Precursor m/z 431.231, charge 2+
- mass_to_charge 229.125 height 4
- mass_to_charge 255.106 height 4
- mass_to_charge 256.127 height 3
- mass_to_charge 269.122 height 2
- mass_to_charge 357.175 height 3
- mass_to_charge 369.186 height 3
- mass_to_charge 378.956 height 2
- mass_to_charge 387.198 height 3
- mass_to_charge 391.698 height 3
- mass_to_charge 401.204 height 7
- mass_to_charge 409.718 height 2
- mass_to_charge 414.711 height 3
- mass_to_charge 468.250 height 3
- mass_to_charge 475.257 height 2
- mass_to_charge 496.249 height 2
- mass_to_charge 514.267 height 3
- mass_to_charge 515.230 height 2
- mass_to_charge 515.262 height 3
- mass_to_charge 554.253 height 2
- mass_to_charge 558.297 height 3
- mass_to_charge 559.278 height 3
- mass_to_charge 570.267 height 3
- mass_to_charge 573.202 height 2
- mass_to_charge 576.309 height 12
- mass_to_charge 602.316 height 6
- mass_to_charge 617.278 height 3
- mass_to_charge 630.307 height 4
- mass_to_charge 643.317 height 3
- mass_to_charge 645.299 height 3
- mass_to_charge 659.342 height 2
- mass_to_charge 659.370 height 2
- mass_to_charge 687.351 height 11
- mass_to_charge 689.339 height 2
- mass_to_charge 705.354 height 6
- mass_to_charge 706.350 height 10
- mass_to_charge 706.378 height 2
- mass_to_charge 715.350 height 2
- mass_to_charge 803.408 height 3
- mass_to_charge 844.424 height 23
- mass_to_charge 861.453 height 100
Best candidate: RETATAGR - high
Molecular formula: C33H60N14O13; Calculated mass: 860.4464 Da; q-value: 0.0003; Protein: Endolytic murein transglycosylase (mltG, A0A0H3C7B6); Position in protein: 19-26; Organism: Caulobacter vibrioides; Neutral mass: 860.447 Da; Stretches of unproven order: A4-T5, A6-G7
Marked peaks: parent (861.453), y6 (576.309), b7 (687.351), y7 (705.354), y6-H2O (558.297), b3-H2O (369.186), b3 (387.198), b5 (559.278), b2-NH3 (269.122), a7 (659.342), y5 (475.257)

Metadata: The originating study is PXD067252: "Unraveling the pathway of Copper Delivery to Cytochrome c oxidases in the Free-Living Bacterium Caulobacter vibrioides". The sample derives from Caulobacter vibrioides NA1000. Recorded for this sample: strain: NA1000; material: whole cells. Protease: trypsin. The measurements were made on timsTOF Pro.